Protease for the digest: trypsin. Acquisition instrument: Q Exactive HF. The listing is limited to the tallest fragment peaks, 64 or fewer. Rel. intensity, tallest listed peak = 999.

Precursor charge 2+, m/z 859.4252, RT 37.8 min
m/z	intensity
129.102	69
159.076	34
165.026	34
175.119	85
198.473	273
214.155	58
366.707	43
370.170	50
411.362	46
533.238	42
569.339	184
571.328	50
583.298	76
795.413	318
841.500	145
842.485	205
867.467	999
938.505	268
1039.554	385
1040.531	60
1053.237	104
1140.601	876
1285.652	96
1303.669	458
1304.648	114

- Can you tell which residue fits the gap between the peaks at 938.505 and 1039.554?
  The residue mass of threonine (T) is 101.048, which matches the gap of 101.049.

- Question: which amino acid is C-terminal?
  Arginine [R].

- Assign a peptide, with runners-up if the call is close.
  1. ASANAYTTAPSNPPSIR: 99%

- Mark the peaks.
  175.12,y1 +R
569.34,y5
867.47,y8 +PSN
938.51,y9 +A
1039.55,y10 +T
1140.60,y11 +T
1303.67,y12 +Y
159.08,b2 +AS
1285.65,y12-H2O
370.17,internal APSN

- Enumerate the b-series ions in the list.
  b2.

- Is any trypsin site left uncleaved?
  No site was missed.

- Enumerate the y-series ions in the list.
  y1, y5, y8, y9, y10, y11 and y12.